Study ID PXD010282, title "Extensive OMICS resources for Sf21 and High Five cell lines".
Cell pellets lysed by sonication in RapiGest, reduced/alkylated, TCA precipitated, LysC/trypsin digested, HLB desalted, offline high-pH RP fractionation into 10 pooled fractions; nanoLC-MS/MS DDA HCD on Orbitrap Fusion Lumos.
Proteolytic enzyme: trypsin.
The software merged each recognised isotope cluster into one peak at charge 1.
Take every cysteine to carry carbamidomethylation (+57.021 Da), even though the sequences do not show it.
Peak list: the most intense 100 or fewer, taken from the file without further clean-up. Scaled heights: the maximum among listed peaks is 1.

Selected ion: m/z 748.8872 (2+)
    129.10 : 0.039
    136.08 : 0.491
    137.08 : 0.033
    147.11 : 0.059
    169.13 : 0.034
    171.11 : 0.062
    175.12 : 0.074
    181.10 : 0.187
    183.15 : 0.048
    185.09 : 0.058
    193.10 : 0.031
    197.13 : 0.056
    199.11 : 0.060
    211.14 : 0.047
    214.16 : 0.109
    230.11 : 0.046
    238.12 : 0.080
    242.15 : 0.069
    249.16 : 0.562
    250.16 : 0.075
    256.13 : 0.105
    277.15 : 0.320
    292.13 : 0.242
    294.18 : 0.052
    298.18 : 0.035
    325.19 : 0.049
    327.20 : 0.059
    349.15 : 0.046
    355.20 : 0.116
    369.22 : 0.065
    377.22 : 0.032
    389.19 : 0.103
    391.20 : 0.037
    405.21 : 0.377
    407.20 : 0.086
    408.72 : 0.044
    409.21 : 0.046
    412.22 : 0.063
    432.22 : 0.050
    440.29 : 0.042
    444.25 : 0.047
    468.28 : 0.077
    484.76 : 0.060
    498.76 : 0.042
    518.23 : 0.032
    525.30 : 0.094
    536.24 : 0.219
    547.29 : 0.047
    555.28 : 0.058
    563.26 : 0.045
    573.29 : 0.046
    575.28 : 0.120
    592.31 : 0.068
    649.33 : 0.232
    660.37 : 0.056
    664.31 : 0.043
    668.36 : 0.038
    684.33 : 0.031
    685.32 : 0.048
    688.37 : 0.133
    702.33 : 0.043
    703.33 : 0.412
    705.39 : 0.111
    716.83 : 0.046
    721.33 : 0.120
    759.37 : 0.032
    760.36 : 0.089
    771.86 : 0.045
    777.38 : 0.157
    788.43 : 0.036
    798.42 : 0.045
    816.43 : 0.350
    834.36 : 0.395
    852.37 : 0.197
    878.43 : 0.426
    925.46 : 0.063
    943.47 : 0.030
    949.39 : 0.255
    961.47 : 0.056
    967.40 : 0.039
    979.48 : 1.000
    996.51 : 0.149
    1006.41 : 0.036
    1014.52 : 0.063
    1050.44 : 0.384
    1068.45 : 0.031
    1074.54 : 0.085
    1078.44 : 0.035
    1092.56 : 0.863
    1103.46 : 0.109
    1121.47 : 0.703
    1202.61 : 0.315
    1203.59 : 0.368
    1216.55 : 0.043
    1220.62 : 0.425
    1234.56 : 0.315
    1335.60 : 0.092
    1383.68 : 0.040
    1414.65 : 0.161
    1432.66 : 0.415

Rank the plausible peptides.
LYQLTTQLEEMK
ID confidence: 99%

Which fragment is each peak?
979.48 y8+; 1092.56 y9+; 249.16 a2+; 136.08 immonium Y; 878.43 y7+; 1220.62 y10+; 405.21 b3+; 1203.59 y10-NH3+; 277.15 b2+; 292.13 int. YQ; 649.33 y5+; 536.24 y4+; 777.38 y6+; 214.16 int. QL-CO; 389.19 y3-H2O+; 760.36 y6-NH3+; 407.20 y3+; 1074.54 y9-H2O+; 250.16 a2+ isotope; 242.15 int. QL; 147.11 y1+; 961.47 y8-H2O+; 444.25 int. QLTT; 230.11 int. TQ; 1383.68 y11+; 129.10 y1-H2O+; 137.08 immonium Y isotope; 759.37 y6-H2O+; 377.22 a3+; 518.23 y4-H2O+